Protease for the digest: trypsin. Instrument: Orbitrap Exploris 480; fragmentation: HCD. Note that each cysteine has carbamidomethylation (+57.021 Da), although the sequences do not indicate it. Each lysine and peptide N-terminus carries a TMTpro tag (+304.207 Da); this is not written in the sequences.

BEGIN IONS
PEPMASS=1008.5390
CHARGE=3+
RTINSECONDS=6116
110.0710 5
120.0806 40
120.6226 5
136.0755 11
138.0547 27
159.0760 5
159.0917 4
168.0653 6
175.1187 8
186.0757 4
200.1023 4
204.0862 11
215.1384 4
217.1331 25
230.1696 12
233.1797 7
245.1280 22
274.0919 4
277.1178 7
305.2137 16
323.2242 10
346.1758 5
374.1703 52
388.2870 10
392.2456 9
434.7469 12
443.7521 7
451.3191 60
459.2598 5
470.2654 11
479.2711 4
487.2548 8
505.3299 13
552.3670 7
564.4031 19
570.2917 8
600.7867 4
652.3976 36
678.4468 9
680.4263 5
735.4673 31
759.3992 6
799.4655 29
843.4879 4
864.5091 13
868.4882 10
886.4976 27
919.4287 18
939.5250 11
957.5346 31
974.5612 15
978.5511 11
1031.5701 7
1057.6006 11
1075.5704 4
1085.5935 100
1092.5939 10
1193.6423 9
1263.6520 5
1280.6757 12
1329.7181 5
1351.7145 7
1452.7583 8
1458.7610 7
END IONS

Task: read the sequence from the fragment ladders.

The precursor ion at m/z 1008.5390 carries charge 3+, so its neutral mass is 3022.595 Da.

y series from the C-terminal end, starting value H2O + H+ (19.018):
y1 451.3191: +432.3013 = K(+304.21)
y2 564.4031: +113.0840 = L/I
y3 678.4468: +114.0437 = N
y4 735.4673: +57.0205 = G
y5 864.5091: +129.0418 = E
y6 978.5511: +114.0420 = N
y7 1092.5939: +114.0428 = N
y8 1193.6423: +101.0484 = T
y9 1280.6757: +87.0334 = S
y10 1351.7145: +71.0388 = A
y11 1452.7583: +101.0438 = T
From: last y ion; to: whole peptide (MH+); difference: 1570.84 = an open gap

b ions read from the N-terminal end; the starting point is a proton (1.007):
b1 392.2456: +391.2383 = S with the terminal +304.21
b2 505.3299: +113.0843 = L/I
b3 652.3976: +147.0677 = F
b4 799.4655: +147.0679 = F
b5 886.4976: +87.0321 = S
b6 957.5346: +71.0370 = A
b7 1085.5935: +128.0589 = Q
b9 1329.7181: +244.1246 = a gap (could be F + P, or L/I + M, in either order)
b10 1458.7610: +129.0429 = E

Between the cleavages of b 1458.7610 and y 1452.7583, by the precursor mass: 113.09 = L/I

The steps fix SLFFSAQ(244.1246 Da)ELTASTNNEGNLK, where a mass stands for residues that they leave open. L is written for L/I.

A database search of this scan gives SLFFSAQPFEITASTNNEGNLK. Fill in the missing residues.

244.1246: PF, 244.121 by calculation
Calculated mass 3022.590 Da; observed 3022.595 Da.

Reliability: 99%
Marked peaks: y1 = 451.32, y2 = 564.40, y3 = 678.45, y4 = 735.47, y5 = 864.51, y6 = 978.55, y7 = 1092.59, y8 = 1193.64, y9 = 1280.68, y10 = 1351.71, y11 = 1452.76, b1 = 392.25, b2 = 505.33, b3 = 652.40, b4 = 799.47, b5 = 886.50, b6 = 957.53, b7 = 1085.59, b9 = 1329.72, b10 = 1458.76, y7-NH3 = 1075.57, y9-NH3 = 1263.65, b5-H2O = 868.49, b6-H2O = 939.53, a7 = 1057.60, int. SA = 159.08, int. AQ = 200.10, int. IT = 215.14, int. PF-CO = 217.13, int. PF = 245.13, int. FE = 277.12, int. PFE = 374.17, int. PFEI = 487.25, immonium F = 120.08, cleaved tag = 305.21